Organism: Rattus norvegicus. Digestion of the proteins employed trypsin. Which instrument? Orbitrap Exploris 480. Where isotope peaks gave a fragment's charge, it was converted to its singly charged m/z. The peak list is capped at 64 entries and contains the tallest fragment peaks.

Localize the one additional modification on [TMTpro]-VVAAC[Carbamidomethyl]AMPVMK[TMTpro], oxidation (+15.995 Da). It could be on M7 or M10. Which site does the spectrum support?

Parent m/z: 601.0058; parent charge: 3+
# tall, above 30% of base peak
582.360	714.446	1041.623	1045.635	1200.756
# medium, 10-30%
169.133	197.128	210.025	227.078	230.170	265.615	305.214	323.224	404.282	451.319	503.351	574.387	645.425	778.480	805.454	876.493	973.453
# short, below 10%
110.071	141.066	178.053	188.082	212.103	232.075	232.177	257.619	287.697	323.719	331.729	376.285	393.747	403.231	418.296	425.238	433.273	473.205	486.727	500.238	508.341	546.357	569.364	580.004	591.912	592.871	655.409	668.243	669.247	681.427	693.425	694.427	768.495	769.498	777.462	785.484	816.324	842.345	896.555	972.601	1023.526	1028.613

The peptide is [TMTpro]-VVAAC[Carbamidomethyl]AM[Oxidation]PVMK[TMTpro]; the site is M7. Supporting ion data: y(2) at 582.360, y(3) at 681.427 and y(4) at 778.480. Fit: M7, not M10.

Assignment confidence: confident
Assignments: whole tag at 305.214, a(1) at 376.285, b(1) at 404.282, y(1) at 451.319, b(2) at 503.351, b(3) at 574.387, y(2) at 582.360, b(4) at 645.425, y(3) at 681.427, a(5) at 777.462, y(4) at 778.480, b(5) at 805.454, b(6) at 876.493, b(7) at 1023.526